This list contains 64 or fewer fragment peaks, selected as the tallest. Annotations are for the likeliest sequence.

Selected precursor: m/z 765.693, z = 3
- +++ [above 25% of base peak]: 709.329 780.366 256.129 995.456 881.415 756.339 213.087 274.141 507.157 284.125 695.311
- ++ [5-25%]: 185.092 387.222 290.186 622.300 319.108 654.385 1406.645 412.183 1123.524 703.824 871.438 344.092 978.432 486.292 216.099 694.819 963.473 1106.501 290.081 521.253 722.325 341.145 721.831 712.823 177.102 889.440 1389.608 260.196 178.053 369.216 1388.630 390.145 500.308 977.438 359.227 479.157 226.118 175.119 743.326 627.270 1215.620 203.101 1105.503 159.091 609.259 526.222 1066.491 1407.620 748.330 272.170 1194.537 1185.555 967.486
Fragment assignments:
m/z 709.329: y6
m/z 780.366: y7
m/z 256.129: b3-H2O
m/z 995.456: y9
m/z 881.415: y8
m/z 213.087: int(PD)
m/z 274.141: b3
m/z 284.125: int(APD)
m/z 695.311: y14-NH3++
m/z 185.092: b2-H2O
m/z 387.222: b4
m/z 622.300: y5
m/z 319.108: int(C(+57.02)SA)
m/z 1406.645: y14
m/z 412.183: int(PDAGA)
m/z 1123.524: y11
m/z 703.824: y14++
m/z 871.438: b9-H2O
m/z 978.432: y9-NH3
m/z 216.099: int(NT)
m/z 694.819: y14-H2O++
m/z 1106.501: y11-NH3
m/z 521.253: y4
m/z 341.145: int(PDAG)
m/z 889.440: b9
m/z 1389.608: y14-NH3
m/z 369.216: b4-H2O
m/z 1388.630: y14-H2O
m/z 390.145: int(C(+57.02)SAA)
m/z 500.308: b5
m/z 977.438: y9-H2O
m/z 359.227: a4
m/z 175.119: y1
m/z 203.101: b2
m/z 1105.503: y11-H2O
m/z 526.222: int(PDAGAN)
m/z 1066.491: y10
m/z 1194.537: y12
Leading candidate: TTALLC(+57.02)SAAPDAGANTASTTNMR
Probability correct: 99%
Calculated monoisotopic mass: 2294.0631 Da
Explained intensity: 70%
Backbone bonds with an ion: 15 of 22
Neutral mass: 2294.057 Da

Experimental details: Peptides were generated by digestion with trypsin. MS instrument: Q Exactive | fragmentation: HCD.